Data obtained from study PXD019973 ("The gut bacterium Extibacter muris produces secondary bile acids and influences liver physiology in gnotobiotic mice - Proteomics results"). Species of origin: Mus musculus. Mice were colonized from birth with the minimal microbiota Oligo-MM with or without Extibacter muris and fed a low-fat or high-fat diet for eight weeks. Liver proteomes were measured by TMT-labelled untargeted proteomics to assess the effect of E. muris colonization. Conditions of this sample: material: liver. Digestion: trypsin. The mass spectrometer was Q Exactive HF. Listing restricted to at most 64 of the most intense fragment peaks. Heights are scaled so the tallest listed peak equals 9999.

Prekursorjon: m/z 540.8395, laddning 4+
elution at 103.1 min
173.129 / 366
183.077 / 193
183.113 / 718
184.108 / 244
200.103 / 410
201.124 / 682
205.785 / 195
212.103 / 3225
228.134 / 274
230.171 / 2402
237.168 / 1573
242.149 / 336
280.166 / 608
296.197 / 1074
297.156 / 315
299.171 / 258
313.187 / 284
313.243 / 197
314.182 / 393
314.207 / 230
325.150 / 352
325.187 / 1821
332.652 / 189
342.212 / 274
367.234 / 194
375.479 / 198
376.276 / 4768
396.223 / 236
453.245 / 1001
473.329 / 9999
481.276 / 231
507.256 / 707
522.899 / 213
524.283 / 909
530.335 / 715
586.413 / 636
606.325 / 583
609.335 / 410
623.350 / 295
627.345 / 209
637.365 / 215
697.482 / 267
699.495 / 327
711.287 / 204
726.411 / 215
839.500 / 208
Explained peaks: a2+ 173.129 | b2-H2O+ 183.113 | int PN-CO 184.108 | int AQ 200.103 | b2+ 201.124 | int PN 212.103 | int NI 228.134 | intact tag 230.171 | y2++ 237.168 | int IQ 242.149 | b3-H2O+ 296.197 | int QAV 299.171 | int IAQ 313.187 | b3+ 314.207 | int LPN 325.187 | b4-H2O+ 367.234 | y1+ 376.276 | int PNIQ 453.245 | y2+ 473.329 | int PNIQA 524.283 | y3+ 586.413 | b7-H2O+ 609.335 | int PNIQAV 623.350 | b7+ 627.345 | y4+ 699.495 | b8+ 726.411 | b9+ 839.500
Peptide candidates:
1. VTIAQGGVLPNIQAVLLPK[+229.1629] (confidence 0.99)
Modified residues: a TMT 6/10/11-plex tag on K19; Molecular formula: C97[13C]4H175N24[15N]O26; Calculated mass: 2159.3245 Da; Cleavages seen: 9 of 18; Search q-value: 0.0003; Residues whose order the peaks leave open: V1-T2, A4-G7, P10-V15